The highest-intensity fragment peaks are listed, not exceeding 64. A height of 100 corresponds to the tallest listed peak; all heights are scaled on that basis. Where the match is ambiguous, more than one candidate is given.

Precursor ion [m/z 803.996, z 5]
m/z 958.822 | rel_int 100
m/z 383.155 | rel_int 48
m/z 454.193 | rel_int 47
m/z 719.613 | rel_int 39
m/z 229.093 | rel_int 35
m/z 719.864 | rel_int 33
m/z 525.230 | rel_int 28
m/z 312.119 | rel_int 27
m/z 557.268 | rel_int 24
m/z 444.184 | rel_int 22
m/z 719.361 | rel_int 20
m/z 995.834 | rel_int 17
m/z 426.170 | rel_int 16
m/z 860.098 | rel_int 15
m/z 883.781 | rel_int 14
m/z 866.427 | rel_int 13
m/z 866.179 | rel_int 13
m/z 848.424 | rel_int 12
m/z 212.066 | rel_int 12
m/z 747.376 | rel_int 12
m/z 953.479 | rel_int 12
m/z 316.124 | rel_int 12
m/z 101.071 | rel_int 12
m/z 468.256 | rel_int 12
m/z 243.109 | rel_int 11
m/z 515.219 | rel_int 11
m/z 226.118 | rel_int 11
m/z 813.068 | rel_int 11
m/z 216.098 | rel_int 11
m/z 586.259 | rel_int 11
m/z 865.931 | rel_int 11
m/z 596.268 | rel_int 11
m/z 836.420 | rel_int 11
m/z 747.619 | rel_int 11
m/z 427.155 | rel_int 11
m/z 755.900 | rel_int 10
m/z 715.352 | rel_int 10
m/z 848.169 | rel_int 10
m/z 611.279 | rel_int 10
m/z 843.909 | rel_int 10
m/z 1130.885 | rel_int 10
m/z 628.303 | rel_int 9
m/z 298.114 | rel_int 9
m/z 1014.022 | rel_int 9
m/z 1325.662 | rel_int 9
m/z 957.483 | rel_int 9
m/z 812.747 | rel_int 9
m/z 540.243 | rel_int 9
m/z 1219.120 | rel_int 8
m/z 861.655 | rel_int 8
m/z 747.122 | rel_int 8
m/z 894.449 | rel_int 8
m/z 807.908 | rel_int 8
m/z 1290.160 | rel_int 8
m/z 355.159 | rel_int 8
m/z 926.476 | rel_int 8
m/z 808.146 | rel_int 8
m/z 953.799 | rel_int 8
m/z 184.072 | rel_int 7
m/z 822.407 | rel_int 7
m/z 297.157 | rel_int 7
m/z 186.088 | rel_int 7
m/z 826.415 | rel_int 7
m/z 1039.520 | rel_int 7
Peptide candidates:
  NNSQIASGQNQPQAAAGSHQLSMGQPHNAAGPSPHTLRR (prob. 90%)
PTMs: none; Chemical formula: C164H263N61O56S; Calculated mass: 4014.9328 Da; Intensity explained: 43%; Neutral mass: 4014.944 Da; Order not shown by the fragments: S7-Q9, N10-Q11, G17-Q20, S22-Q25, P26-R39
Annotation: 101.071 (immonium Q) | 212.066 (b2-NH3) | 216.098 (int ASG) | 226.118 (int AGP) | 229.093 (b2) | 297.157 (int PQA) | 298.114 (b3-H2O) | 316.124 (b3) | 426.170 (b4-H2O) | 427.155 (b4-NH3) | 444.184 (b4) | 540.243 (b5-NH3) | 557.268 (b5) | 611.279 (b6-NH3) | 628.303 (b6) | 747.376 (y14-NH3^2) | 755.900 (y14^2) | 812.747 (y23^3) | 836.420 (y24^3) | 860.098 (y25^3) | 883.781 (y26^3) | 926.476 (y27^3) | 957.483 (y18^2) | 958.822 (y28^3) | 1014.022 (y19^2) | 1039.520 (y30^3)

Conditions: Material from Homo sapiens was analysed. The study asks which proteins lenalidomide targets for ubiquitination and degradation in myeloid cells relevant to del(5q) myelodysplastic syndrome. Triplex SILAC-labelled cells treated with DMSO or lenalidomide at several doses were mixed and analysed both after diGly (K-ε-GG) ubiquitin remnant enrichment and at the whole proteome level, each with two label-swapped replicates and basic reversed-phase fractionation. Sample conditions: extract: whole proteome; method: triplex SILAC (light/medium/heavy), basic reversed-phase fractionation, Q Exactive; silac mix: light DMSO, medium lenalidomide 1 uM, heavy lenalidomide 10 uM; fraction: 04. The enzyme used for digestion was trypsin. Fragmentation: HCD.